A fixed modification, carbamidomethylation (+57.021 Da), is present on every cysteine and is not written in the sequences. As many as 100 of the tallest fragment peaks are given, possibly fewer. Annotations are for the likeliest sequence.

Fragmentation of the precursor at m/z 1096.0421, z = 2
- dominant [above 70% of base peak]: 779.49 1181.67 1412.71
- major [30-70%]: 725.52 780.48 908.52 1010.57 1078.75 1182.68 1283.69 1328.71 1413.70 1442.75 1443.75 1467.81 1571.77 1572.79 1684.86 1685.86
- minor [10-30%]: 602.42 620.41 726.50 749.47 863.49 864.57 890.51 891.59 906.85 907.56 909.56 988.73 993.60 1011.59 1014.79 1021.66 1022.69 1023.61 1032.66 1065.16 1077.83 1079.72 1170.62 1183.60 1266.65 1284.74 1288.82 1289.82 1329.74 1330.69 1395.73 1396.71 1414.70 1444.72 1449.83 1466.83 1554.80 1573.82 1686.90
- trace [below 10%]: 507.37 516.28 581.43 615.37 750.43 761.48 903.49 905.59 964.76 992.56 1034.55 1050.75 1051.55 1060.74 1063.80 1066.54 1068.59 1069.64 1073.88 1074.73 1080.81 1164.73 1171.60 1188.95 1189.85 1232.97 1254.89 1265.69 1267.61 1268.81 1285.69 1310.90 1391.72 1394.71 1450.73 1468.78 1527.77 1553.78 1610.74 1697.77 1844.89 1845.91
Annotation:
- 507.37: b(5)+
- 581.43: y(5)+
- 602.42: b(6)-H2O+
- 620.41: b(6)+
- 749.47: b(7)+
- 750.43: b(7)+ M+1
- 761.48: y(7)-H2O+
- 779.49: y(7)+
- 780.48: y(7)+ M+1
- 863.49: b(8)+
- 864.57: b(8)+ M+1
- 890.51: y(8)-H2O+
- 891.59: y(8)-H2O+ M+1
- 908.52: y(8)+
- 909.56: y(8)+ M+1
- 988.73: y(16)++
- 992.56: b(9)-H2O+
- 993.60: b(9)-NH3+
- 1010.57: b(9)+
- 1011.59: b(9)+ M+1
- 1021.66: y(9)+
- 1051.55: y(18)-H2O++
- 1060.74: y(18)++
- 1170.62: b(10)+
- 1171.60: b(10)+ M+1
- 1181.67: y(10)+
- 1182.68: y(10)+ M+1
- 1265.69: b(11)-H2O+
- 1266.65: b(11)-NH3+
- 1267.61: b(11)-NH3+ M+1
- 1283.69: b(11)+
- 1284.74: b(11)+ M+1
- 1328.71: y(11)+
- 1329.74: y(11)+ M+1
- 1394.71: b(12)-H2O+
- 1395.73: b(12)-NH3+
- 1396.71: b(12)-NH3+ M+1
- 1412.71: b(12)+
- 1413.70: b(12)+ M+1
- 1442.75: y(12)+
- 1443.75: y(12)+ M+1
- 1553.78: y(13)-H2O+
- 1554.80: y(13)-NH3+
- 1571.77: y(13)+
- 1572.79: y(13)+ M+1
- 1610.74: b(14)+
- 1684.86: y(14)+
- 1685.86: y(14)+ M+1
- 1697.77: b(15)+
- 1844.89: b(16)+
- 1845.91: b(16)+ M+1
Call: AGSYKLENFCIEPTSFTVK, probability 0.99
Formula: C99H151N23O31S; Calculated monoisotopic mass: 2190.0667 Da; Intensity explained: 69%; Cleavages seen: 13 of 18; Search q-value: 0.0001; Neutral mass: 2190.070 Da; Order taken from the database: G2-S3, Y4-K5, P13-T14, T17-K19

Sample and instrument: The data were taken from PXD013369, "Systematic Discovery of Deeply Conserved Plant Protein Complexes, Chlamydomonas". Taxon: Chlamydomonas reinhardtii. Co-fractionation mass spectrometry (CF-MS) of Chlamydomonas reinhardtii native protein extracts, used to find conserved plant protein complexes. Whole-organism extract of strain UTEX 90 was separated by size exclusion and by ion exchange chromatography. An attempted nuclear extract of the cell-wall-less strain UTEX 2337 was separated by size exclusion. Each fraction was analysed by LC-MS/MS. The sample: run type: fraction series; material: whole cells; fraction: 50. enzyme=trypsin. Spectra were acquired by CID fragmentation. Low-resolution MS/MS; allow 0.5 m/z on fragment masses.